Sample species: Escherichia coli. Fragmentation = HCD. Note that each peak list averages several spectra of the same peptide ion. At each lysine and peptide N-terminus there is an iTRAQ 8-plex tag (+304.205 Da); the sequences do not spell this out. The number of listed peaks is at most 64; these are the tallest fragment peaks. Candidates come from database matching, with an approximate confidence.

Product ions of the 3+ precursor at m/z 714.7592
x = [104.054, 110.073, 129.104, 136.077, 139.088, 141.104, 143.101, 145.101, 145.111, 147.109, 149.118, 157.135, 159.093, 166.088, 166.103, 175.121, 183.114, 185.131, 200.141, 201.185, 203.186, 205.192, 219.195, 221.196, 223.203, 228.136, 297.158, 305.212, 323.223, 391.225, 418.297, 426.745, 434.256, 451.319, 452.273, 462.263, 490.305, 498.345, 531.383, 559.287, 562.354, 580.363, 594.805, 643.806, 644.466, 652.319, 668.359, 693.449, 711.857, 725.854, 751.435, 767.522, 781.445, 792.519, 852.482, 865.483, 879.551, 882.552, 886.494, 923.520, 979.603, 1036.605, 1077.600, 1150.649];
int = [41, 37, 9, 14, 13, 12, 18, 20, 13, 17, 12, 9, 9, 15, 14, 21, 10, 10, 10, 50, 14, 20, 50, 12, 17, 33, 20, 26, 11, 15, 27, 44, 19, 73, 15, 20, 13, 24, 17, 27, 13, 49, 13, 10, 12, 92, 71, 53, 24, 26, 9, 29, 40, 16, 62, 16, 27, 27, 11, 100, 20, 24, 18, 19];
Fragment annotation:
- cleaved tag, 305.212
- y1, 451.319
- y2-H2O, 562.354
- y2, 580.363
- b3, 668.359
- y3, 693.449
- b4, 781.445
- y4, 792.519
- b5, 852.482
- y5, 879.551
- b6, 923.520
- b7, 1036.605
- b8, 1150.649
Best match: FTDIAALNLSVLEK 99%
Intensity explained: 35%
Bonds covered: 11 of 13
Source protein: 1-deoxy-D-xylulose 5-phosphate reductoisomerase (dxr, P45568)
Residues: 353-366
Species: Escherichia coli
Order taken from the database: F1-D3